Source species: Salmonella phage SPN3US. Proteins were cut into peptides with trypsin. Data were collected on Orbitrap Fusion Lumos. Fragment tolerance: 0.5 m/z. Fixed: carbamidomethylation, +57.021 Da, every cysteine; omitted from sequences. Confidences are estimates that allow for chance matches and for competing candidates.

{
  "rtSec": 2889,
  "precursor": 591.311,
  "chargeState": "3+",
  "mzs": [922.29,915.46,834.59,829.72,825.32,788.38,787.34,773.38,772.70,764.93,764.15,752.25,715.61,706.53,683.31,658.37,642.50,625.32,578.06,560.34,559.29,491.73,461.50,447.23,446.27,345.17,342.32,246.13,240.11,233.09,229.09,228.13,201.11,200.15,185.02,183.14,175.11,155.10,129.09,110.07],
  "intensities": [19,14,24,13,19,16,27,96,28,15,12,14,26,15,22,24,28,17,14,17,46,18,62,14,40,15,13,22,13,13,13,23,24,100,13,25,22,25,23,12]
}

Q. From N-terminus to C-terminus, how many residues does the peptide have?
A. It contains 15 residues.

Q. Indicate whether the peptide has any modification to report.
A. No.

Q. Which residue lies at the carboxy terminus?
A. Arginine, R.

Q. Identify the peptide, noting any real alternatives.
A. NLDEQQEKEVITVAR
Assignment confidence: 99%

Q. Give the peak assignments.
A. 175.11: y1 | 200.15: a2 | 228.13: b2 | 246.13: y2 | 345.17: y3 | 446.27: y4 | 447.23: y4 M+1 | 559.29: y5 | 560.34: y5 M+1 | 658.37: y6 | 706.53: y12-H2O++ | 715.61: y12++ | 764.15: b13++ or y13-H2O++ | 773.38: y13++ | 787.34: y7 | 788.38: y7 M+1 | 829.72: y14++ | 915.46: y8

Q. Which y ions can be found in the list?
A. y1, y2, y3, y4, y5, y6, y7, y8, y12, y13 and y14.

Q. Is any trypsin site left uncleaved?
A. 1, located after K8.

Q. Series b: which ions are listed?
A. b2.